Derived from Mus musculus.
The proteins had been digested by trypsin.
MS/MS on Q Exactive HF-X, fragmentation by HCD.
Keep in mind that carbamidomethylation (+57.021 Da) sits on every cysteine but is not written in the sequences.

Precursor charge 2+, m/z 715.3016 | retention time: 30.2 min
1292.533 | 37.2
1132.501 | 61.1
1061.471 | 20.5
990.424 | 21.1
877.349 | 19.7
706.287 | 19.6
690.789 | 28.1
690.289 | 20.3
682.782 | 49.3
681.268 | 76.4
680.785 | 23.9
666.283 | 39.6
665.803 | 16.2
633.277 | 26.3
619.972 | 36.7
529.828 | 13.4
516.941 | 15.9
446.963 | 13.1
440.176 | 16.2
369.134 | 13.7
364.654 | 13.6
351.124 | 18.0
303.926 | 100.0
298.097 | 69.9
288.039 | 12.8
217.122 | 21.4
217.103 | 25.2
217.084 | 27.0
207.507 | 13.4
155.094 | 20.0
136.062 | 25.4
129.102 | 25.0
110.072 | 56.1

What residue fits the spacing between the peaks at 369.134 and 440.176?
Measured gap 71.042 versus residue mass 71.037: a match to alanine (A).

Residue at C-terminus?
R = arginine.

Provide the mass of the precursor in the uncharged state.
The value is 1428.589 Da, the product of (m/z − 1.00728) and 2.

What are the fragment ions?
633.277 -> y5 | 877.349 -> y7 | 990.424 -> y8 | 1061.471 -> y9 | 1132.501 -> y10 | 1292.533 -> y11 | 298.097 -> b2 | 369.134 -> b3 | 440.176 -> b4 | 351.124 -> b3-H2O | 706.287 -> p-H2O(2+) | 110.072 -> Imm-H

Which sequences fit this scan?
HCAALEDSCPNR
ID confidence: confident, 99%

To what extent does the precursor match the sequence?
The calculated m/z equals 715.3010; accordingly, the error equals +0.8 ppm.

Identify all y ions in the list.
y5, y7, y8, y9, y10 and y11.